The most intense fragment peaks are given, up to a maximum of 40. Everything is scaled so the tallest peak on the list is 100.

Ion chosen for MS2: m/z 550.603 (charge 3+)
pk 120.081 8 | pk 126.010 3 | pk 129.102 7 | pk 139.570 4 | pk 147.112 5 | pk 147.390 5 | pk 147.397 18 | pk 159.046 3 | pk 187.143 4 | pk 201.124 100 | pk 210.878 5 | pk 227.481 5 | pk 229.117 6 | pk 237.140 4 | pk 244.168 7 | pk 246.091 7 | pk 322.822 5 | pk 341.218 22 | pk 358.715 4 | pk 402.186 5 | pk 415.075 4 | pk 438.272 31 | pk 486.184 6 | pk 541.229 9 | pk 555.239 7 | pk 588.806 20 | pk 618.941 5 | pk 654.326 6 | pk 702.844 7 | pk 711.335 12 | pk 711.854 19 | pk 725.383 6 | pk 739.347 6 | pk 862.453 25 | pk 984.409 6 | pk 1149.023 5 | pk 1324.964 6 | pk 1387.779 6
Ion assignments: y1 +K 147.112, y2 +P 244.168, y3 +P 341.218, y4 +P 438.272, y7 +SEA 725.383, y8 +H 862.453, y11++ +SNI 588.806, y12++ +M 654.326, y13++ +N 711.335, b2 +DI 229.117, y1-H2O 129.102, y13-NH3++ 702.844, a2 201.124, int NM 246.091
Candidates, best first:
1. DINMSNIHSEAPPPK [secure, 99%]
PTMs: none
Monoisotopic mass: 1648.7879 Da
Observed mass: 1648.787 Da
Order taken from the database: D1-I2, S5-I7, S9-A11

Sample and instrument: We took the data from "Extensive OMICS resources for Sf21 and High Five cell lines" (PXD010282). Species listed for the study: Spodoptera frugiperda and Trichoplusia ni. The sample: strain: High Five; material: cells; extract: tryptic peptides, high pH reversed-phase prefractionated; method: MaxQuant Andromeda peak list, HCD FTMS. Protease used: trypsin. Multiply charged fragments may be listed at their singly charged m/z, since the data were charge-deconvoluted.